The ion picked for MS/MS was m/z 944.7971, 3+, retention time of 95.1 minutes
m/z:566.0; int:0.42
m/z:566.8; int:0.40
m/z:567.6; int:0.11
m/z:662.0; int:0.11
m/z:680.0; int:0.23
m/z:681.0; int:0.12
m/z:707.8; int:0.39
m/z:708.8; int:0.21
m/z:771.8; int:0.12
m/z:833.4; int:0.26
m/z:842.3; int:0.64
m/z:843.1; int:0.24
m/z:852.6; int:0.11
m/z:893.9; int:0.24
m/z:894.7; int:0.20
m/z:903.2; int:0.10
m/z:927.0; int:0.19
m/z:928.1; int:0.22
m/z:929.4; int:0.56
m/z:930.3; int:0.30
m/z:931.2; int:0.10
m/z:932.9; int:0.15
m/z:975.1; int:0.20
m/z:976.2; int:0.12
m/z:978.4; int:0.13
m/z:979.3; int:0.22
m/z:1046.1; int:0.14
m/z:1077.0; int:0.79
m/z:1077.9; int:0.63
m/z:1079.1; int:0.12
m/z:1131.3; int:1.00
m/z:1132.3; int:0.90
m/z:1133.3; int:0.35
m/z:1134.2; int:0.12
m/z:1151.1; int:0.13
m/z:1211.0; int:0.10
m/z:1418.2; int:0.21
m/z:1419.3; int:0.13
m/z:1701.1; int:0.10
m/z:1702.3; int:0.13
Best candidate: DGSWSFPVVADEQPSVPMWNPVLFK (prob. 90%)
Mods: none
Elemental formula: C133H190N30O37S
Error: +2.3 ppm
Bond coverage: 8 of 24
Precursor neutral mass: 2831.369 Da
Order not shown by the fragments: D1-F6, P7-V8, D11-E12, P14-V16, P17-M18, W19-K25
Fragment annotation: 566.0 (y(9)^2), 662.0 (b(6)-H2O), 680.0 (b(6)), 681.0 (b(6) iso1), 707.8 (y(12)^2), 771.8 (y(13)^2), 842.3 (b(16)-H2O^2), 893.9 (y(15)^2), 903.2 (y(7)), 929.4 (y(16)^2), 975.1 (b(9)), 976.2 (b(9) iso1), 979.3 (y(17)^2), 1046.1 (b(10)), 1077.0 (y(19)^2), 1131.3 (y(9)), 1132.3 (y(9) iso1), 1418.2 (b(13)), 1419.3 (b(13) iso1)

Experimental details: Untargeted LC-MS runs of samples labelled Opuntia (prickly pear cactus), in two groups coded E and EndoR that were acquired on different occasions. The peptides come from proteins digested with trypsin. Fragmentation type: CID. Fragments were measured at unit resolution, so match them within 0.5 m/z.